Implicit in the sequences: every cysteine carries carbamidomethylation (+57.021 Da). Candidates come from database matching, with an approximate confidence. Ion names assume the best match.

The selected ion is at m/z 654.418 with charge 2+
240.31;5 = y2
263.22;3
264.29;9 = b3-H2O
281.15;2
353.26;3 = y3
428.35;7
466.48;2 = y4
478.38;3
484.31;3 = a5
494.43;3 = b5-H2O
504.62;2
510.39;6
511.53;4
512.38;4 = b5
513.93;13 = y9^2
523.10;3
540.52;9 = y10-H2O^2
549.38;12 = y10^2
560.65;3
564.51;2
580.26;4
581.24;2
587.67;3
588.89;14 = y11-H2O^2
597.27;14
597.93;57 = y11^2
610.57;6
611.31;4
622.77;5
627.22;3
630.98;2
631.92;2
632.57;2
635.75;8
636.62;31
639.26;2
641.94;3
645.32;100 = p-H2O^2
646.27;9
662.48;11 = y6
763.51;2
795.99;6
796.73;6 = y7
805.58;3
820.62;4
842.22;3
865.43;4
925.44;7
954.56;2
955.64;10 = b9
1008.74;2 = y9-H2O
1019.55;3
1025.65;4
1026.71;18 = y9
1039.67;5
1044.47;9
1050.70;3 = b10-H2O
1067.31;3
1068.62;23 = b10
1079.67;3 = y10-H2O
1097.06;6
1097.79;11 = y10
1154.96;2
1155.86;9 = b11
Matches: {"LPATEK(+6)PVLLSK(+6)": "almost certain"}
Chemical formula: C48[13C]12H106N14O17 | Monoisotopic mass: 1306.8263 Da | Cleavages seen: 9 of 11 | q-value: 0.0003 | Protein: Hypoxia up-regulated protein 1 (Hyou1, Q9JKR6) | Precursor neutral mass: 1306.821 Da

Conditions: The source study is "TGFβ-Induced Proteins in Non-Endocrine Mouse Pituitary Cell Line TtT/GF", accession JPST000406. Organism: Mus musculus. Conditions of this sample: strain: TtT/GF; material: cultured cells; silac mix: vehicle (light) and TGFβ (heavy); fraction: fraction 22. The proteins were cleaved with trypsin. The instrument was LTQ Orbitrap. Low-resolution MS/MS; allow 0.5 m/z on fragment masses.